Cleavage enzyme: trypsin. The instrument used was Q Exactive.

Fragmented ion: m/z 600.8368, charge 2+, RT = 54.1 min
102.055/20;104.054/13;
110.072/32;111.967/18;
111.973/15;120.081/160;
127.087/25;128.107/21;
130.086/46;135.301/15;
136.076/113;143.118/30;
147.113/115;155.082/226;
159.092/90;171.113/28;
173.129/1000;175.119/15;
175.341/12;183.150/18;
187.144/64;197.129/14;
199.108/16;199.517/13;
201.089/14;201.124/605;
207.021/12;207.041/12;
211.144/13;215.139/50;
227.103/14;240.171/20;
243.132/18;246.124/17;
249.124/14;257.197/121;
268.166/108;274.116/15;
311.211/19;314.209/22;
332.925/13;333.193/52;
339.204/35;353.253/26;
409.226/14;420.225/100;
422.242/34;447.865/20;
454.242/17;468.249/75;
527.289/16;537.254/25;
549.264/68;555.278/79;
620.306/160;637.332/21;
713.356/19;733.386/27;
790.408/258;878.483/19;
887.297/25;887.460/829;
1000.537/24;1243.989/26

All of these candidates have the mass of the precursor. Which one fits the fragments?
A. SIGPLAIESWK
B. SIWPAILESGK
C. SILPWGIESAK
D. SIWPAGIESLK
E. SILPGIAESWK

(E)
Matched b and y ions by option: 7 for A, 3 for B, 6 for C, 3 for D and 11 for E.

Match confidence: high, 99%
Assignments: 102.055: E immonium | 127.087: int(PG-CO) | 130.086: y1-NH3 | 143.118: int(GI-CO) | 147.113: y1 | 155.082: int(PG) | 159.092: W immonium | 171.113: int(GI) | 173.129: a2 | 183.150: int(LP-CO) | 201.089: int(AE) | 201.124: b2 | 211.144: int(LP) | 268.166: int(LPG) | 314.209: b3 | 333.193: y2 | 339.204: int(PGIA) | 420.225: y3 | 468.249: int(PGIAE) | 549.264: y4 | 555.278: int(PGIAES) | 620.306: y5 | 733.386: y6 | 790.408: y7 | 887.460: y8 | 1000.537: y9